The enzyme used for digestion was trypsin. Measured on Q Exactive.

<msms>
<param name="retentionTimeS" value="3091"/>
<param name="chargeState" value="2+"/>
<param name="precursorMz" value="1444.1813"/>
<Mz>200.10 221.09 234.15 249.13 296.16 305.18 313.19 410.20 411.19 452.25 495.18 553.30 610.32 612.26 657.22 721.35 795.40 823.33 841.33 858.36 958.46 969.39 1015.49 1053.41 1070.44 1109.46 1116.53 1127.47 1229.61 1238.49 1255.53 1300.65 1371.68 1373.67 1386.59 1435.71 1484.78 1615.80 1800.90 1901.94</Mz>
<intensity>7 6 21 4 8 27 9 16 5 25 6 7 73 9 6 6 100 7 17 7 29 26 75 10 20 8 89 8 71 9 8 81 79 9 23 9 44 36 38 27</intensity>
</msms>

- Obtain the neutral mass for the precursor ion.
  2886.348 Da, which is the difference m/z − 1.00728 multiplied by 2.

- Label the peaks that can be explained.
  b2 at 200.10, internal GY at 221.09, y2 at 234.15, b3-NH3 at 296.16, y3 at 305.18, b3 at 313.19, b4-H2O at 410.20, b4-NH3 at 411.19, y4 at 452.25, y5 at 553.30, y6 at 610.32, b6-H2O at 612.26, y7-NH3 at 721.35, y8 at 795.40, b8-NH3 at 841.33, b8 at 858.36, y9 at 958.46, b9-NH3 at 969.39, y10 at 1015.49, b10-NH3 at 1070.44, y11 at 1116.53, b11-NH3 at 1127.47, y12 at 1229.61, y13 at 1300.65, y14 at 1371.68, y15 at 1484.78, y16 at 1615.80, y18 at 1800.90, y19 at 1901.94

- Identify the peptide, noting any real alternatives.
  QAIDSDNNQTGQMLAALTGYGQGTFASK, high, 99%

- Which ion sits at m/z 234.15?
  What appears at m/z 234.15 is y2, namely the last 2 residues (SK), charge 1+.

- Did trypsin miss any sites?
  Count: 0.

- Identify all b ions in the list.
  b2, b3 and b8.